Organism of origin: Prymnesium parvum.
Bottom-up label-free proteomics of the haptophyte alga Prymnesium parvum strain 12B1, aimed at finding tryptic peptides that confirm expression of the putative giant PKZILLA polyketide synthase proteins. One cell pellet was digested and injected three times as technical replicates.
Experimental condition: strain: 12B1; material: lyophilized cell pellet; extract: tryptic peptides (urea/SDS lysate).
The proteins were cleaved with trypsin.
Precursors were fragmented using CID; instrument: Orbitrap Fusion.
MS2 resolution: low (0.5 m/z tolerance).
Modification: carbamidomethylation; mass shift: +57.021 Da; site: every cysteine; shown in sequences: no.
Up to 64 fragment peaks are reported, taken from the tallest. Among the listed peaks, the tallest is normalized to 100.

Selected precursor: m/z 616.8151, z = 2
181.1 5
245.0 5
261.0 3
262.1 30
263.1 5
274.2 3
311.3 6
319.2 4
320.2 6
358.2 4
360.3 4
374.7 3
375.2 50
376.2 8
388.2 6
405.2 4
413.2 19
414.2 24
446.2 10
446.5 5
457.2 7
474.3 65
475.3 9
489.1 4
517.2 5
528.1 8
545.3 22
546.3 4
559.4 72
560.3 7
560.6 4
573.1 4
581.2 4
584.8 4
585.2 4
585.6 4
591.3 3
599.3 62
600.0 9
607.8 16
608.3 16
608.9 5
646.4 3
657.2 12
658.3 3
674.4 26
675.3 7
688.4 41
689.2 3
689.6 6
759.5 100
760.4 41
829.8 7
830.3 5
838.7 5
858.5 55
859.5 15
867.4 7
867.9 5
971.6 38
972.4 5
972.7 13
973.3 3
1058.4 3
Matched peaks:
- 759.5: y7
- 559.4: y5
- 474.3: b4
- 858.5: y8
- 375.2: b3 or y3
- 760.4: y7+i
- 688.4: y6
- 971.6: y9
- 262.1: b2
- 674.4: b6
- 545.3: b5
- 607.8: precursor-H2O^2
- 859.5: y8+i
- 657.2: b6-NH3
- 446.2: a4
- 475.3: b4+i
- 560.3: y5+i
- 675.3: b6+i
- 457.2: b4-NH3
- 245.0: b2-NH3
- 546.3: b5+i
- 658.3: b6-NH3+i
- 689.2: y6+i
- 274.2: y2
Sequences that fit:
1) NM[Oxidation]LVAEPSTVR | firm
Modifications: oxidation on M2 | Elemental formula: C51H89N15O18S | Calculated monoisotopic mass: 1231.6231 Da | Intensity explained: 68% | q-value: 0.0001 | Protein's organism: Prymnesium parvum | Measured neutral mass: 1231.616 Da